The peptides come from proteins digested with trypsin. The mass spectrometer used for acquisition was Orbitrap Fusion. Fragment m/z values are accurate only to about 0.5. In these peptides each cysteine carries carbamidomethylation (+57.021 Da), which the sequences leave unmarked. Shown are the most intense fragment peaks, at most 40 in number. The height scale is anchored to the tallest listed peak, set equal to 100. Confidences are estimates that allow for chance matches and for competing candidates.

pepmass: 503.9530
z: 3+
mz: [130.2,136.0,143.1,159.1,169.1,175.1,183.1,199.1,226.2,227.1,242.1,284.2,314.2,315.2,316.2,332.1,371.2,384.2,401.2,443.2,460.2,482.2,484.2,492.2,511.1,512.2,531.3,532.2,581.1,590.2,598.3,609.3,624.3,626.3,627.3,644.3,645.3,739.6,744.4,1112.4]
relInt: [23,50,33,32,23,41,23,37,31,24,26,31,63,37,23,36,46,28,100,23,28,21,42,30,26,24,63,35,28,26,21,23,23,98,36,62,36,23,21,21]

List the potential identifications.
LQEIPWVIAQAGGK (0.99)

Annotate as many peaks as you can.
159.1 = immonium W; 242.1 = b2; 332.1 = y4; 371.2 = b3; 384.2 = b6++; 443.2 = y5-NH3; 460.2 = y5; 484.2 = b4; 531.3 = y6; 590.2 = b10++; 644.3 = y7

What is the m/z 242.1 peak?
m/z 242.1 is b2: the first 2 residues (LQ), charge 1+.

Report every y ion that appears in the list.
y4, y5, y6 and y7.

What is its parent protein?
MobA-like NTP transferase domain-containing protein (Tery_3106, Q10ZT5), residues 3 to 16.